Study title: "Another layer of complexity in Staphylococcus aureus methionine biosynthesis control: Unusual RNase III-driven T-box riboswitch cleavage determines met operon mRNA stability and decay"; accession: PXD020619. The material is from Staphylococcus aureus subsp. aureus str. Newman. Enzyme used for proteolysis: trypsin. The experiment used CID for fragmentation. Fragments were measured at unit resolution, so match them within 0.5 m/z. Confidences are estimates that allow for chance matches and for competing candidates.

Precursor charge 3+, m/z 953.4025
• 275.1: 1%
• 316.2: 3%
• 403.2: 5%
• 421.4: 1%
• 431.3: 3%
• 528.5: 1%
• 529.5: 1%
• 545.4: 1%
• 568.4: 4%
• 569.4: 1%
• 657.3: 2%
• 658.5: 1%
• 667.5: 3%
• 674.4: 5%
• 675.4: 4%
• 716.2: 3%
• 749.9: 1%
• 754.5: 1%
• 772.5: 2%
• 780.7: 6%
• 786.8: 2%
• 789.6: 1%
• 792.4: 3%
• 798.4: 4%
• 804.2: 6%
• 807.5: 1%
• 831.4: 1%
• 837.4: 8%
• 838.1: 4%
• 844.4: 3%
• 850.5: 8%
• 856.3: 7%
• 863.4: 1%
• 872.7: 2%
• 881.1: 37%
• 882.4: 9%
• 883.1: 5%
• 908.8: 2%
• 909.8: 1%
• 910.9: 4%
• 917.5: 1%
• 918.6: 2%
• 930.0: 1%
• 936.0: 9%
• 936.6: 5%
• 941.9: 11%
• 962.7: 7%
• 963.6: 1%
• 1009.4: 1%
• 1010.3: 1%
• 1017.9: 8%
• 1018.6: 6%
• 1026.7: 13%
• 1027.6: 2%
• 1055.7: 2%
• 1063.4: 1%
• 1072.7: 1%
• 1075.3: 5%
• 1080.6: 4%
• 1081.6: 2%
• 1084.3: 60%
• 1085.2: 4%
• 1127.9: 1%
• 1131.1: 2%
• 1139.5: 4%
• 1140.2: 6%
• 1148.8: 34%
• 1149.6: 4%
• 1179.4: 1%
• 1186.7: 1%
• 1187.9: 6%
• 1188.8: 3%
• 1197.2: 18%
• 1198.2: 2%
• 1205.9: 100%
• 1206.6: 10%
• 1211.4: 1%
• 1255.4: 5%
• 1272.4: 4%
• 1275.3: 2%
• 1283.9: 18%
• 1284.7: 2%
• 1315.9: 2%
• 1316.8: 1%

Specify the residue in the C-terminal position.
The residue is arginine (R).

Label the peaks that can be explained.
316.2 is y2, 568.4 is y4, 667.5 is y5, 881.1 is y14^2, 962.7 is y15^2, 1026.7 is y16^2, 1084.3 is y17^2, 1148.8 is y18^2, 1205.9 is y19^2, 1283.9 is y21^2, 674.4 is b6-18, 1080.6 is b9-18, 1017.9 is y16-17^2 or y16-18^2, 569.4 is y4 iso1, 1081.6 is b9-18 iso1

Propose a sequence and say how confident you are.
EYGVNEDQYSNEDEMFQLVHDMR[Label:13C(6)15N(4)] (0.99)

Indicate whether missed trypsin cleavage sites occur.
No missed sites.

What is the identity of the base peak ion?
The peak at m/z 1205.9 comes from y19^2, that is, the last 19 residues (NEDQYSNEDEMFQLVHDMR), charge 2+.

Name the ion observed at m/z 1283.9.
The annotation at m/z 1283.9 is y21^2, which stands for the last 21 residues (GVNEDQYSNEDEMFQLVHDMR), charge 2+.

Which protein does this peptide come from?
Fructose-bisphosphate aldolase class 1 (fda, A6QK93), residues 32 to 54.